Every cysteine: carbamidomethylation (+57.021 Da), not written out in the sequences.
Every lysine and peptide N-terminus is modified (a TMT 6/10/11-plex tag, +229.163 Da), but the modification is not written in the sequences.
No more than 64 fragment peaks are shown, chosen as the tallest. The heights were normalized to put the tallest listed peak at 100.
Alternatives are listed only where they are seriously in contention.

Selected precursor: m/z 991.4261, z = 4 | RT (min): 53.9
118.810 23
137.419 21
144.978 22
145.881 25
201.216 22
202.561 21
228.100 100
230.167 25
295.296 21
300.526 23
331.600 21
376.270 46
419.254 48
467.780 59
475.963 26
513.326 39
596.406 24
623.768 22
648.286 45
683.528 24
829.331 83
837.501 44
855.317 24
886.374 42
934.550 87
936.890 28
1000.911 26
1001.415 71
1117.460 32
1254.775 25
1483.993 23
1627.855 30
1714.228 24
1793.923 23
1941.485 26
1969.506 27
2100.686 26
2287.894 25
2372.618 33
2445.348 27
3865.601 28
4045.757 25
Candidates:
1) GYECRDAVN[Deamidated]SCDITEYCTGDSGQCPPNLHK: 55%
Neutral mass: 3961.675 Da
Annotated peaks:
118.810 23 n/a
137.419 21 n/a
144.978 22 n/a
145.881 25 n/a
201.216 22 n/a
202.561 21 n/a
228.100 100 n/a
230.167 25 whole tag
295.296 21 n/a
300.526 23 n/a
331.600 21 n/a
376.270 46 y1
419.254 48 y5^2
467.780 59 y6^2
475.963 26 n/a
513.326 39 y2
596.406 24 n/a
623.768 22 n/a
648.286 45 b9^2
683.528 24 n/a
829.331 83 b12^2
837.501 44 y5
855.317 24 n/a
886.374 42 n/a
934.550 87 y6
936.890 28 n/a
1000.911 26 b15^2
1001.415 71 n/a
1117.460 32 n/a
1254.775 25 n/a
1483.993 23 n/a
1627.855 30 n/a
1714.228 24 n/a
1793.923 23 n/a
1941.485 26 n/a
1969.506 27 n/a
2100.686 26 n/a
2287.894 25 n/a
2372.618 33 n/a
2445.348 27 n/a
3865.601 28 n/a
4045.757 25 n/a

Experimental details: Biological source: Mus musculus. Conditions of this sample: run type: fraction series; material: striatum; mixed conditions: vehicle + L-dopa and sitagliptin + L-dopa; fraction: fraction 03. Digestion was done with trypsin. For these measurements the instrument was Orbitrap Exploris 240 and fragmentation was done by HCD.